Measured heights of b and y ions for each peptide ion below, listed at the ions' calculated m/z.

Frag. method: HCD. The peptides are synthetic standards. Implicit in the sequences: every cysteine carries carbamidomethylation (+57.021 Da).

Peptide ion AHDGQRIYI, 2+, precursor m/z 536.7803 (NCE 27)
```
• 864.457, 999 [y7]
• 209.103, 615 [b2]
• 501.262, 586 [y8 2+]
• 749.430, 407 [y6]
• 471.233, 371 [b8 2+]
• 324.130, 156 [b3]
• 389.701, 152 [b7 2+]
• 778.395, 97 [b7]
• 132.102, 93 [y1]
• 941.459, 81 [b8]
• 295.165, 79 [y2]
• 333.159, 73 [b6 2+]
• 692.409, 36 [y5]
```

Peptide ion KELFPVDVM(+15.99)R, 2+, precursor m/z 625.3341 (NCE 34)
```
• 732.371, 999 [y6]
• 928.514, 437 [b8]
• 258.145, 386 [b2]
• 518.297, 353 [b4]
• 371.229, 347 [b3]
• 421.223, 276 [y3]
• 879.439, 243 [y7]
• 175.119, 211 [y1]
• 992.523, 202 [y8]
• 366.689, 191 [y6 2+]
• 1121.566, 98 [y9]
• 536.250, 71 [y4]
• 635.318, 65 [y5]
• 440.223, 45 [y7 2+]
• 829.445, 33 [b7]
• 322.154, 22 [y2]
• 615.350, 10 [b5]
```

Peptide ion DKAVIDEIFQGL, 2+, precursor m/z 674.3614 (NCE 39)
```
• 132.102, 999 [y1]
• 189.123, 977 [y2]
• 414.235, 622 [b4]
• 771.388, 588 [b7]
• 315.166, 479 [b3]
• 527.319, 399 [b5]
• 244.129, 364 [b2]
• 884.472, 355 [b8]
• 642.346, 253 [b6]
• 317.182, 237 [y3]
• 464.250, 71 [y4]
• 1031.541, 47 [b9]
• 516.274, 35 [b9 2+]
• 321.676, 23 [b6 2+]
• 386.198, 15 [b7 2+]
```

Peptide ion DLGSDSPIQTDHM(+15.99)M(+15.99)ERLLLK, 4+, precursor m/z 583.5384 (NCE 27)
```
• 701.678, 999 [y18 3+]
• 878.958, 509 [y14 2+]
• 229.118, 360 [b2]
• 586.308, 341 [y14 3+]
• 615.318, 258 [y15 3+]
• 653.661, 189 [y16 3+]
• 773.889, 155 [y12 2+]
• 682.671, 133 [y17 3+]
• 922.474, 127 [y15 2+]
• 709.860, 113 [y11 2+]
• 979.987, 104 [y16 2+]
• 147.113, 75 [y1]
• 286.140, 61 [b3]
• 601.823, 60 [y9 2+]
• 830.431, 51 [y13 2+]
• 659.336, 28 [y10 2+]
• 260.197, 20 [y2]
• 373.172, 19 [b4]
```

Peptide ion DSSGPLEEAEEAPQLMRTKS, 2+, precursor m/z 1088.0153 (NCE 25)
```
• 1030.502, 999 [y19 2+]
• 960.530, 886 [y8]
• 986.986, 579 [y18 2+]
• 914.959, 515 [y16 2+]
• 943.470, 430 [y17 2+]
• 1031.567, 400 [y9]
• 1035.494, 265 [b19 2+]
• 686.299, 200 [b7]
• 1160.609, 172 [y10]
• 1360.689, 170 [y12]
• 622.334, 162 [y5]
• 1215.501, 143 [b12]
• 886.379, 142 [b9]
• 1144.464, 142 [b11]
• 1015.421, 135 [b10]
• 491.294, 127 [y4]
• 815.342, 119 [b8]
• 1289.652, 106 [y11]
• 557.257, 97 [b6]
• 809.891, 83 [y14 2+]
• 1489.732, 82 [y13]
• 735.418, 74 [y6]
• 444.173, 58 [b5]
• 335.193, 46 [y3]
• 971.447, 43 [b18 2+]
```

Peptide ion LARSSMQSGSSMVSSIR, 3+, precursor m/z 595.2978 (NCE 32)
```
• 561.336, 999 [y5]
• 462.267, 892 [y4]
• 779.408, 504 [y7]
• 646.334, 496 [b6]
• 692.376, 475 [y6]
• 774.393, 379 [b7]
• 1010.494, 360 [y10]
• 923.461, 340 [y9]
• 866.440, 298 [y8]
• 175.119, 208 [y1]
• 918.446, 171 [b9]
• 375.235, 151 [y3]
• 515.294, 129 [b5]
• 1092.510, 128 [b11]
• 1005.478, 114 [b10]
• 861.425, 109 [b8]
• 387.700, 107 [b7 2+]
• 800.383, 94 [y15 2+]
• 431.216, 43 [b8 2+]
• 185.128, 40 [b2]
• 288.203, 40 [y2]
• 705.329, 37 [b14 2+]
• 459.727, 36 [b9 2+]
• 341.230, 26 [b3]
• 258.150, 25 [b5 2+]
```

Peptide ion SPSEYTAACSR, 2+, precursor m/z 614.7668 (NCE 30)
```
• 665.304, 999 [y6]
• 828.367, 925 [y7]
• 1044.442, 735 [y9]
• 564.256, 541 [y5]
• 571.251, 428 [y10 2+]
• 185.092, 416 [b2]
• 957.409, 379 [y8]
• 493.219, 304 [y4]
• 401.167, 266 [b4]
• 272.124, 180 [b3]
• 422.182, 145 [y3]
• 175.119, 76 [y1]
• 414.687, 58 [y7 2+]
• 262.151, 56 [y2]
```

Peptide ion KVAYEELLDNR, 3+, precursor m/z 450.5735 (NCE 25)
```
• 517.273, 999 [y4]
• 404.189, 881 [y3]
• 720.356, 629 [b6]
• 289.162, 383 [y2]
• 833.440, 267 [b7]
• 259.140, 230 [y4 2+]
• 630.357, 218 [y5]
• 591.314, 203 [b5]
• 462.271, 134 [b4]
• 315.682, 117 [y5 2+]
• 360.682, 60 [b6 2+]
• 759.400, 54 [y6]
• 299.208, 47 [b3]
• 296.160, 28 [b5 2+]
• 175.119, 26 [y1]
• 417.224, 23 [b7 2+]
• 228.171, 15 [b2]
• 380.203, 6 [y6 2+]
• 202.598, 6 [y3 2+]
• 473.766, 5 [b8 2+]
• 888.442, 4 [y7]
• 526.256, 3 [y8 2+]
```

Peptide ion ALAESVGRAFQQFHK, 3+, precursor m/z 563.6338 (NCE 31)
```
• 752.886, 999 [y13 2+]
• 717.368, 287 [y12 2+]
• 652.847, 261 [y11 2+]
• 185.128, 246 [b2]
• 559.796, 56 [y9 2+]
• 609.331, 54 [y10 2+]
• 284.172, 52 [y2]
• 809.428, 40 [y14 2+]
• 256.166, 40 [b3]
• 147.113, 28 [y1]
• 431.240, 18 [y3]
• 687.357, 12 [y5]
• 559.299, 11 [y4]
• 565.801, 9 [b11 2+]
• 385.208, 7 [b4]
• 905.463, 6 [y7]
• 834.426, 5 [y6]
```